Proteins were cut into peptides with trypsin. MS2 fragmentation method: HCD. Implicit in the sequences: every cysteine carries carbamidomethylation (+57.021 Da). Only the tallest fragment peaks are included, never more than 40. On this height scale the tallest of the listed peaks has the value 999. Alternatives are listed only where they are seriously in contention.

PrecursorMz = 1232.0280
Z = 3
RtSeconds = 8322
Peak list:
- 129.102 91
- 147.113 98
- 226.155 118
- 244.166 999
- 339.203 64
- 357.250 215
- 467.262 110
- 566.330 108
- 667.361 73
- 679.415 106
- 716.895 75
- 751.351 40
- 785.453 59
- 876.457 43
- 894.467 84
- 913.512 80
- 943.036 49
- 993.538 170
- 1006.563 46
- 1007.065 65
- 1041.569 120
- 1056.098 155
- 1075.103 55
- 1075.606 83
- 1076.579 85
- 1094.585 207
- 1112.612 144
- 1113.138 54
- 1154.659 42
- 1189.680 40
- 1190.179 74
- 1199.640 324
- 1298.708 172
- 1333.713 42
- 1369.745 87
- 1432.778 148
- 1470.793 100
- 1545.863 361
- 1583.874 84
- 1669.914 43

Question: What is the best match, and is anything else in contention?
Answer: IHPSTASTVVTPAAVLPGLAQVITAVSAQQNSNLIPK - 0.99

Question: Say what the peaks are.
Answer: 147.113 is y1, 244.166 is y2, 357.250 is y3, 785.453 is y7, 913.512 is y8, 1041.569 is y9, 1112.612 is y10, 1199.640 is y11, 1298.708 is y12, 1369.745 is y13, 1470.793 is y14, 1583.874 is y15, 1075.103 is y21++, 894.467 is b9, 993.538 is b10, 1094.585 is b11, 1333.713 is b14, 667.361 is b14++, 1432.778 is b15, 716.895 is b15++, 1545.863 is b16, 1006.563 is b21++, 1056.098 is b22++, 129.102 is y1-H2O, 226.155 is y2-H2O, 876.457 is b9-H2O, 1076.579 is b11-H2O, 1154.659 is b24-NH3++, 1189.680 is b25-H2O++, 1190.179 is b25-NH3++, 339.203 is PAAV internal, 467.262 is PGLAQ internal, 566.330 is PGLAQV internal, 1007.065 is b21++ iso1, 1075.606 is y21++ iso1

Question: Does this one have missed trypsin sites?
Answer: Zero missed sites.

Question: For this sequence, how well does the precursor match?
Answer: The expected m/z is 1232.0228, making the error +4.2 ppm.